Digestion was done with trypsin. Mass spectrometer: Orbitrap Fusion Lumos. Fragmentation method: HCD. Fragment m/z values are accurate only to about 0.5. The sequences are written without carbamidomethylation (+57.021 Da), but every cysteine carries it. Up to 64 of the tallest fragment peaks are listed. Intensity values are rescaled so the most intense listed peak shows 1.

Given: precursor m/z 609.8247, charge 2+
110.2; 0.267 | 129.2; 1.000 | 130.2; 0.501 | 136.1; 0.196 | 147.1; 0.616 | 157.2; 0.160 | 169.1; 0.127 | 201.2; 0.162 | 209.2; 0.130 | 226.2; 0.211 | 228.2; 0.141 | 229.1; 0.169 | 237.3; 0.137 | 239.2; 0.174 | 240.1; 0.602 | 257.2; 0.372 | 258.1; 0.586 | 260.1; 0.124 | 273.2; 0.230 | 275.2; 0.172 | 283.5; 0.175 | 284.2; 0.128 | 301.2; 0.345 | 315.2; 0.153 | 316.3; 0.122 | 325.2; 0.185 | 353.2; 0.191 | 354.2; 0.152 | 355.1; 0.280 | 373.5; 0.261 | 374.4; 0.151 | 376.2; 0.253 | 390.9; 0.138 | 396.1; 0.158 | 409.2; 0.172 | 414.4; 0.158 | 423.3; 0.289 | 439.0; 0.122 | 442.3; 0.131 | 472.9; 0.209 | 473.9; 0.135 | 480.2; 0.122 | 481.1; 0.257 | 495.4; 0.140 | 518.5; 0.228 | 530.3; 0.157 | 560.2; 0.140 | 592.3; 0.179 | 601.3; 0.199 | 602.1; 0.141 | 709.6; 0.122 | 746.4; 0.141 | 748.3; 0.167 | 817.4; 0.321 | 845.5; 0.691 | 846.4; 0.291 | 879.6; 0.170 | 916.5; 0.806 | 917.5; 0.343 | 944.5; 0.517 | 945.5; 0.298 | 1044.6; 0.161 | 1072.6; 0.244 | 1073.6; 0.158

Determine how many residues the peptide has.
Residue count: 10.

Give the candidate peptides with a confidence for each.
VCNRPFAVQK
Match confidence: very high
Could also be: none

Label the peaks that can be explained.
129.2 (y1-H2O); 147.1 (y1); 257.2 (y2-H2O); 258.1 (y2-NH3); 260.1 (b2); 275.2 (y2); 423.3 (y7++ or b7++); 472.9 (b8++); 530.3 (b4); 592.3 (y5); 746.4 (a6); 845.5 (y7 or b7); 944.5 (b8); 945.5 (b8 13C); 1072.6 (b9); 1073.6 (b9 13C)

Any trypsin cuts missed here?
Count: 0.

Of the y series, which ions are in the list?
y1, y2 and y5.

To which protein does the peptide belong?
Formate hydrogenlyase subunit 6 (hycF, P16432), residues 119 to 128.